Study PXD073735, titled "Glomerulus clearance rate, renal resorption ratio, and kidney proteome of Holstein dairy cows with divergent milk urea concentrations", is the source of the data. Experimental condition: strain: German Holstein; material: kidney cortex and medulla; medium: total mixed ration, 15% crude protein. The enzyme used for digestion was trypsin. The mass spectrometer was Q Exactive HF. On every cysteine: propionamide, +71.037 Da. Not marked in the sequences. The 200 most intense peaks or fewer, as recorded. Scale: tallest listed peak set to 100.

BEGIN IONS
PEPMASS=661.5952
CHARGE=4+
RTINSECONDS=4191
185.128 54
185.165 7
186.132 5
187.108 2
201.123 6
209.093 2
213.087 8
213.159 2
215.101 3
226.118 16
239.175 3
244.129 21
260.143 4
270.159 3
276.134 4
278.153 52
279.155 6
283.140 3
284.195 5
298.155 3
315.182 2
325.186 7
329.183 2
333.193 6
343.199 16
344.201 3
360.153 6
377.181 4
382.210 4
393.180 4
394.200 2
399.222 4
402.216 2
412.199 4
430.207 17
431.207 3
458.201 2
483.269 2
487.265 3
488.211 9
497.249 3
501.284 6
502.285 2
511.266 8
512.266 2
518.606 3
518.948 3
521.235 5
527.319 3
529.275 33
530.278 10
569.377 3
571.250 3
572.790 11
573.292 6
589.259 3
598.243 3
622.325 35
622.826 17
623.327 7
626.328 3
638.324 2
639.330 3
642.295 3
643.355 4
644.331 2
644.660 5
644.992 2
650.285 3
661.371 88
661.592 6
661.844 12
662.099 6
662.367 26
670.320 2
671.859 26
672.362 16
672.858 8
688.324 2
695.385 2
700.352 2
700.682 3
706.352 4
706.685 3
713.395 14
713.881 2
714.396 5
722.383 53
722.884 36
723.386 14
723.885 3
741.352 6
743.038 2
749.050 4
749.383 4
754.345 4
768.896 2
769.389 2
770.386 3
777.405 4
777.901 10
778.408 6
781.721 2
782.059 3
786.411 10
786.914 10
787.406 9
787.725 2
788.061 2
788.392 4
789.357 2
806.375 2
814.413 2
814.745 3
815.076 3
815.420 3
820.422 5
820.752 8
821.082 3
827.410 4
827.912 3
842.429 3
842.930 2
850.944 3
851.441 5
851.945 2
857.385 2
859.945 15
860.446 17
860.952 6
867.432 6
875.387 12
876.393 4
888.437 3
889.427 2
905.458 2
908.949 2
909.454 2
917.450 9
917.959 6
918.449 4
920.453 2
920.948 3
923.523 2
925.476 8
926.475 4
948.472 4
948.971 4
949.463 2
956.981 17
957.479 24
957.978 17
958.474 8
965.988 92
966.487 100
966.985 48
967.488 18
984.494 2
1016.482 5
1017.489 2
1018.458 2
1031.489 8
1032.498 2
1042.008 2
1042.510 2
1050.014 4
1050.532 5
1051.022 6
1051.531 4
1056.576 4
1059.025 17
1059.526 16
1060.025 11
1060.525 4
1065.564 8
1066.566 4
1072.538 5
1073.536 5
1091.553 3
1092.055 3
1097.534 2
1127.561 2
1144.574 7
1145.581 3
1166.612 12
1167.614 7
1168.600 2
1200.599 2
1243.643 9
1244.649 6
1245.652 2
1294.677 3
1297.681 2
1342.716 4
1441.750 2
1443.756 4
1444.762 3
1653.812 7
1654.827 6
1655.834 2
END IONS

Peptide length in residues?
The peptide is 22 residues long.

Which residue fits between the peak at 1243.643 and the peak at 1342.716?
The step is 99.073; valine (V) has residue mass 99.068 and matches it.

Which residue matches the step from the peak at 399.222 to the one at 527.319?
Observed 128.097, residue mass 128.095, matched to lysine (K).

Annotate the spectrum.
  278.153 y2 +MK
  393.180 y3 +D
  521.235 y4 +Q
  650.285 y5 +E
  875.387 y7 +PQ
  1031.489 y8 +R
  1144.574 y9 +I
  572.790 y9^2
  1243.643 y10 +V
  622.325 y10^2
  1342.716 y11 +V
  671.859 y11^2
  1443.756 y12 +T
  722.383 y12^2
  786.411 y13^2 +Q
  859.945 y14^2 +F
  917.450 y15^2 +D
  965.988 y16^2 +P
  644.331 y16^3
  1059.025 y17^2 +W
  706.352 y17^3
  749.050 y18^3 +K
  820.422 y20^3 +VD
  185.128 b2 +AL
  284.195 b3 +V
  399.222 b4 +D
  527.319 b5 +K
  713.395 b6 +W
  925.476 b8 +PD
  1072.538 b9 +F
  1200.599 b10 +Q
  260.143 y2-H2O
  857.385 y7-H2O
  777.405 y13-H2O^2
  777.901 y13-NH3^2
  850.944 y14-H2O^2
  851.441 y14-NH3^2
  908.949 y15-NH3^2
  956.981 y16-H2O^2
  957.479 y16-NH3^2
  1050.014 y17-H2O^2
  695.385 b6-H2O
  661.592 parent^4
  185.165 internal LV-CO
  187.108 internal VD-CO
  201.123 internal TV
  213.087 internal PD
  213.159 internal LV
  215.101 internal VD
  226.118 internal PQ
  244.129 internal DK
  276.134 internal FQ
  315.182 internal KW
  329.183 internal QTV
  343.199 internal VDK
  360.153 internal PDF
  377.181 internal FQT
  430.207 internal DKW
  488.211 internal PDFQ
  529.275 internal VDKW
  589.259 internal PDFQT
  598.243 internal PQEQD
  688.324 internal PDFQTV
  186.132 b2 M+1
  279.155 y2 M+1
  344.201 internal VDK M+1
  431.207 internal DKW M+1
  530.278 internal VDKW M+1
  573.292 y9^2 M+1
  622.826 y10^2 M+1
  623.327 y10^2 M+2
  644.660 y16^3 M+1
  644.992 y16^3 M+2
  661.844 parent^4 M+1
  662.099 parent^4 M+2
  672.362 y11^2 M+1
  672.858 y11^2 M+2
  706.685 y17^3 M+1
  714.396 b6 M+1
  722.884 y12^2 M+1
  723.386 y12^2 M+2
  723.885 y12^2 M+3
  749.383 y18^3 M+1
  778.408 y13-NH3^2 M+1
  786.914 y13^2 M+1
  820.752 y20^3 M+1
  821.082 y20^3 M+2
  851.945 y14-NH3^2 M+1
  860.446 y14^2 M+1
  860.952 y14^2 M+2
  876.393 y7 M+1
  909.454 y15-NH3^2 M+1
  917.959 y15^2 M+1
  926.475 b8 M+1
  957.978 y16-NH3^2 M+1
  958.474 y16-NH3^2 M+2
  966.487 y16^2 M+1
  966.985 y16^2 M+2
  967.488 y16^2 M+3
  1032.498 y8 M+1
  1059.526 y17^2 M+1
  1060.025 y17^2 M+2
  1060.525 y17^2 M+3
  1073.536 b9 M+1
  1145.581 y9 M+1
  1244.649 y10 M+1
  1245.652 y10 M+2
  1444.762 y12 M+1

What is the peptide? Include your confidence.
ALVDKWPDFQTVVIRPQEQDMK (99%)

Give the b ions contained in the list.
b2, b3, b4, b5, b6, b8, b9 and b10.